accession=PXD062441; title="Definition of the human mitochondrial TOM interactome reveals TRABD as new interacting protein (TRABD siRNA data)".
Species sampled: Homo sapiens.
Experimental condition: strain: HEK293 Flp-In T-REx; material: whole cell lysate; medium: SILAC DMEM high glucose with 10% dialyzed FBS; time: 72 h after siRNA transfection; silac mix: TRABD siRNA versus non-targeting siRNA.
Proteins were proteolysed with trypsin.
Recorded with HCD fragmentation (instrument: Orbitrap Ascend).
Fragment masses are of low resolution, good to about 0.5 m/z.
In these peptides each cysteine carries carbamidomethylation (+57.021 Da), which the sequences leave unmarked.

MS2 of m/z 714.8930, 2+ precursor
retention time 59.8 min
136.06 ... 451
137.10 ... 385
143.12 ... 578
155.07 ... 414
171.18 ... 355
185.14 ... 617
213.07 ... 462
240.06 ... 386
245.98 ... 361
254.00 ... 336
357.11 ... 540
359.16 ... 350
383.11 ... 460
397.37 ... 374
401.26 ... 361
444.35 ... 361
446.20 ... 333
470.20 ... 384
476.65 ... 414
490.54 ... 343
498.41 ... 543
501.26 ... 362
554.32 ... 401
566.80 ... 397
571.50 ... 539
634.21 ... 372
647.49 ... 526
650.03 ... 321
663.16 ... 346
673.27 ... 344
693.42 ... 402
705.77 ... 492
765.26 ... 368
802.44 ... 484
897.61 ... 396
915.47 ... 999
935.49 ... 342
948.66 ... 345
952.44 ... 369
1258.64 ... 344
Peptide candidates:
1. AVTEILQDIQYK(+8) (near certain)
Formula: C58[13C]6H105N13[15N]2O21
Calculated mass: 1427.7751 Da
Bond coverage: 6 of 11
Protein: Carbonic anhydrase-related protein (CA8, P35219)
Position in protein: 181-192
Precursor neutral mass: 1427.771 Da
Labelled peaks: 155.07 [y1], 446.20 [y3], 802.44 [y6], 915.47 [y7], 1258.64 [y10], 171.18 [b2], 401.26 [b4], 383.11 [b4-H2O], 143.12 [a2], 705.77 [p-H2O(2+)], 136.06 [imm. Y]